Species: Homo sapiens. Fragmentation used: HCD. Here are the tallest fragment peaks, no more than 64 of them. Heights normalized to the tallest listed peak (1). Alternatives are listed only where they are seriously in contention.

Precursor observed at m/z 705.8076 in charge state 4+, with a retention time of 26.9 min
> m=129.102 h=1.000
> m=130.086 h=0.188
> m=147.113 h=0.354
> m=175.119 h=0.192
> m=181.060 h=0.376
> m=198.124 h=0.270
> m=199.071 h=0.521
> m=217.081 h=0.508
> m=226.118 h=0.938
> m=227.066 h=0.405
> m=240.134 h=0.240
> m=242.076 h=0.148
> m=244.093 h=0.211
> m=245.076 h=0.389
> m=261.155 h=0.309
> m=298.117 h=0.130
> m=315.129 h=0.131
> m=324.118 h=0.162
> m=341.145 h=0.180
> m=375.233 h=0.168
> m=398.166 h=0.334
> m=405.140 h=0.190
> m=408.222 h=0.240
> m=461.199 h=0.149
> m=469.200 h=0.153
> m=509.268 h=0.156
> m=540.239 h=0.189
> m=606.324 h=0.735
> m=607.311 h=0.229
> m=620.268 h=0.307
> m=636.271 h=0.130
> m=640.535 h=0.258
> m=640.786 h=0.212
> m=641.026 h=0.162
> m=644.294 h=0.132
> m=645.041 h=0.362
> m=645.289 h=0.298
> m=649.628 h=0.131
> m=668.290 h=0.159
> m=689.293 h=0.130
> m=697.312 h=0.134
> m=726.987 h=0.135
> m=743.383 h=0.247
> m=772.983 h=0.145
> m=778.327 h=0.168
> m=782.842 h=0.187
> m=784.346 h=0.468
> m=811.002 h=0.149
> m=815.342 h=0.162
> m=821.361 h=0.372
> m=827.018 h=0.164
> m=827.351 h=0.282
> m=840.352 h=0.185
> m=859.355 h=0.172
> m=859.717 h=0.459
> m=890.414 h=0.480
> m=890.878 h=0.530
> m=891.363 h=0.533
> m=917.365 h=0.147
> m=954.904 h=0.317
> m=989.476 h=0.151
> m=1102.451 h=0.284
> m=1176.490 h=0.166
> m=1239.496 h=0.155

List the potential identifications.
EDPQGDAAQKTDTSHHDQ[Deamidated]DHPTFNK (99%)

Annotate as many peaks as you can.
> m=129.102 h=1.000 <y1-H2O>
> m=130.086 h=0.188 <y1-NH3>
> m=147.113 h=0.354 <y1>
> m=175.119 h=0.192 <n/a>
> m=181.060 h=0.376 <n/a>
> m=198.124 h=0.270 <n/a>
> m=199.071 h=0.521 <n/a>
> m=217.081 h=0.508 <a2>
> m=226.118 h=0.938 <n/a>
> m=227.066 h=0.405 <b2-H2O>
> m=240.134 h=0.240 <n/a>
> m=242.076 h=0.148 <n/a>
> m=244.093 h=0.211 <internal-GDA>
> m=245.076 h=0.389 <b2>
> m=261.155 h=0.309 <y2>
> m=298.117 h=0.130 <n/a>
> m=315.129 h=0.131 <internal-GDAA>
> m=324.118 h=0.162 <b3-H2O>
> m=341.145 h=0.180 <internal-DPQ>
> m=375.233 h=0.168 <n/a>
> m=398.166 h=0.334 <internal-DPQG>
> m=405.140 h=0.190 <n/a>
> m=408.222 h=0.240 <y3>
> m=461.199 h=0.149 <n/a>
> m=469.200 h=0.153 <internal-PQGDA>
> m=509.268 h=0.156 <y4>
> m=540.239 h=0.189 <internal-PQGDAA>
> m=606.324 h=0.735 <y5>
> m=607.311 h=0.229 <n/a>
> m=620.268 h=0.307 <y10^2>
> m=636.271 h=0.130 <n/a>
> m=640.535 h=0.258 <n/a>
> m=640.786 h=0.212 <n/a>
> m=641.026 h=0.162 <n/a>
> m=644.294 h=0.132 <n/a>
> m=645.041 h=0.362 <n/a>
> m=645.289 h=0.298 <n/a>
> m=649.628 h=0.131 <n/a>
> m=668.290 h=0.159 <n/a>
> m=689.293 h=0.130 <n/a>
> m=697.312 h=0.134 <n/a>
> m=726.987 h=0.135 <y19^3>
> m=743.383 h=0.247 <y6>
> m=772.983 h=0.145 <n/a>
> m=778.327 h=0.168 <n/a>
> m=782.842 h=0.187 <y13^2>
> m=784.346 h=0.468 <y21^3>
> m=811.002 h=0.149 <n/a>
> m=815.342 h=0.162 <n/a>
> m=821.361 h=0.372 <n/a>
> m=827.018 h=0.164 <n/a>
> m=827.351 h=0.282 <n/a>
> m=840.352 h=0.185 <y14^2>
> m=859.355 h=0.172 <n/a>
> m=859.717 h=0.459 <n/a>
> m=890.414 h=0.480 <n/a>
> m=890.878 h=0.530 <y15^2>
> m=891.363 h=0.533 <n/a>
> m=917.365 h=0.147 <n/a>
> m=954.904 h=0.317 <n/a>
> m=989.476 h=0.151 <n/a>
> m=1102.451 h=0.284 <n/a>
> m=1176.490 h=0.166 <n/a>
> m=1239.496 h=0.155 <b12-NH3>

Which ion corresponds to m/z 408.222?
The m/z 408.222 peak is y3, meaning the last 3 residues (FNK), charge 1+.

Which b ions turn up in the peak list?
b2.

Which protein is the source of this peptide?
Alpha-1-antitrypsin (SERPINA1, P01009), residues 25 to 49.